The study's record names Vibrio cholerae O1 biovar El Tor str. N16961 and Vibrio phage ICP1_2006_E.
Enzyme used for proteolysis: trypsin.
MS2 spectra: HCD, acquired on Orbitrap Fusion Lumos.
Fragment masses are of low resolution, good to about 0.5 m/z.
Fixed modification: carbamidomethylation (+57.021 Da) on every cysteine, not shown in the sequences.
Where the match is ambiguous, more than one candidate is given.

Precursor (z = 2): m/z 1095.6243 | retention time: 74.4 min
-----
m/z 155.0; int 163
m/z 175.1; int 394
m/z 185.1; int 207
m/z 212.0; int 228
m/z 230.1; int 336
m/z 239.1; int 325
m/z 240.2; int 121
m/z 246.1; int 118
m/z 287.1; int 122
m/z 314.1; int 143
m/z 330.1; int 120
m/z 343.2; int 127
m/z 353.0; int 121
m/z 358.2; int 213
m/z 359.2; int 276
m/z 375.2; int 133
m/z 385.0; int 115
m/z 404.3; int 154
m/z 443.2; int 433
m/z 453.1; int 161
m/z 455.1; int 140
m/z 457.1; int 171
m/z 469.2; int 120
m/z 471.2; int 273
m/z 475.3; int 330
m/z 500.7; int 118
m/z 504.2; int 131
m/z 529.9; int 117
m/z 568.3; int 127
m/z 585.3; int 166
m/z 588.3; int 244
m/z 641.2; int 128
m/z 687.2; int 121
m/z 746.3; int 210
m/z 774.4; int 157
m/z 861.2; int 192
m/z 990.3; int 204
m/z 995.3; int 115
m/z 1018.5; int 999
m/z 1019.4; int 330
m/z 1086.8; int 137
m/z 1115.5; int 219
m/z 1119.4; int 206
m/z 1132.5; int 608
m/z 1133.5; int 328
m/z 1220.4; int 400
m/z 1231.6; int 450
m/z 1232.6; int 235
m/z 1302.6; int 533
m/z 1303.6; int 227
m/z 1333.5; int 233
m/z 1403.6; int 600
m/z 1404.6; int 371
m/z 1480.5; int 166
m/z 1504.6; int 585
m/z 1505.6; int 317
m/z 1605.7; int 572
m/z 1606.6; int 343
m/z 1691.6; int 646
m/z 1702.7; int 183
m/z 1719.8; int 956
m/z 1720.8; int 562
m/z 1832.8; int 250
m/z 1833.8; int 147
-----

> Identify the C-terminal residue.
Arginine [R].

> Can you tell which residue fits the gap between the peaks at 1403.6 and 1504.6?
For a gap of 101.0, the match is threonine (T), with residue mass 101.0.

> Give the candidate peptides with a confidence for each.
KTGAINTTTAVNPFSVLATKR (almost certain)

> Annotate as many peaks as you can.
175.1 [y1]; 212.0 [b2-H2O]; 230.1 [b2]; 287.1 [b3]; 330.1 [a4]; 358.2 [b4]; 404.3 [y3]; 443.2 [a5]; 453.1 [b5-H2O]; 471.2 [b5]; 475.3 [y4]; 529.9 [b11²⁺]; 568.3 [b6-NH3]; 585.3 [b6]; 588.3 [y5]; 687.2 [y6]; 774.4 [y7]; 1018.5 [y9]; 1019.4 [y9 M+1]; 1086.8 [precursor-H2O²⁺]; 1115.5 [y10-NH3]; 1132.5 [y10]; 1133.5 [y10 M+1]; 1231.6 [y11]; 1232.6 [y11 M+1]; 1302.6 [y12]; 1303.6 [y12 M+1]; 1403.6 [y13]; 1404.6 [y13 M+1]; 1504.6 [y14]; 1505.6 [y14 M+1]; 1605.7 [y15]; 1606.6 [y15 M+1]; 1702.7 [y16-NH3]; 1719.8 [y16]; 1720.8 [y16 M+1]; 1832.8 [y17]; 1833.8 [y17 M+1]

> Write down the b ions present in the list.
b2, b3, b4, b5, b6 and b11.

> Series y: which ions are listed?
y1, y3, y4, y5, y6, y7, y9, y10, y11, y12, y13, y14, y15, y16 and y17.